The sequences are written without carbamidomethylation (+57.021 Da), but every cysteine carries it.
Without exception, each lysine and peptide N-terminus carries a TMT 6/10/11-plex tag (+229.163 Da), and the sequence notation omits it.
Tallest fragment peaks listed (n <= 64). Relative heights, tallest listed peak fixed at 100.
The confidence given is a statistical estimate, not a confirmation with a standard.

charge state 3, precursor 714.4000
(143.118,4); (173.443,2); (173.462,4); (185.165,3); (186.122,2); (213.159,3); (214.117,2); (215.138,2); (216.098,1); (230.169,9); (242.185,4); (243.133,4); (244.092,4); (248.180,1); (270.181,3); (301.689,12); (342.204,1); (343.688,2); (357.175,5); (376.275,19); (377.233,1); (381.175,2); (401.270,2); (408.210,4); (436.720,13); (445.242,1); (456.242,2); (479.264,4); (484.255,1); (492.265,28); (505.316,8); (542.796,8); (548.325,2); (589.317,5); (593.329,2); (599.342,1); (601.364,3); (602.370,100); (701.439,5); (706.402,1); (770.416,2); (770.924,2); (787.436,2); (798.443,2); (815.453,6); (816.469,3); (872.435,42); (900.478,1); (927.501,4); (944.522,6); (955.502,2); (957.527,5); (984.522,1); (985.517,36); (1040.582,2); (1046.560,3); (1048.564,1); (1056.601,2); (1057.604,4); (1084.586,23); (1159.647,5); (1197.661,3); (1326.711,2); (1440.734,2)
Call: FDPPEGIVIENVPEK [99%]
Elemental formula: C93[13C]8H159N19[15N]2O29
Share of listed intensity explained: 79%
Bonds covered: 11 of 14
Residues whose order the peaks leave open: F1-D2, P4-G6
Explained peaks: y1 = 376.275, y2 = 505.316, y3 = 602.370, y3++ = 301.689, y4 = 701.439, y6 = 944.522, y7 = 1057.604, b2 = 492.265, b3 = 589.317, b6 = 872.435, b7 = 985.517, b8 = 1084.586, b9 = 1197.661, b10 = 1326.711, y6-NH3 = 927.501, y7-NH3 = 1040.582, y13-H2O++ = 816.469, a7 = 957.527, internal-IV-CO = 185.165, internal-NV-CO = 186.122, internal-IV = 213.159, internal-NV = 214.117, internal-IE-CO = 215.138, internal-EN-CO = 216.098, internal-IE = 243.133, internal-EN = 244.092, internal-GIV = 270.181, internal-VIE = 342.204, internal-IEN = 357.175, internal-PPEG = 381.175, internal-VIEN = 456.242, internal-PPEGIV = 593.329, whole tag = 230.169

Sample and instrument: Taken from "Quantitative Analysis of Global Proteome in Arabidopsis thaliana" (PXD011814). Organism(s): Arabidopsis thaliana. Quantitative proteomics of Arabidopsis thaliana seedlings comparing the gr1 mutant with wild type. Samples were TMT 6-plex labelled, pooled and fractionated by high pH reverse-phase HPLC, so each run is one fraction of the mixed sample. Liquid nitrogen grinding, urea lysis, TCA precipitation, trypsin digestion, TMT 6-plex labelling, high pH RP-HPLC into 18 fractions, nanoLC-MS/MS on Q Exactive with EASY-nLC 1000. Sample conditions: material: seedling. Protein cleavage by trypsin. Instrument: Q Exactive (fragmentation by HCD).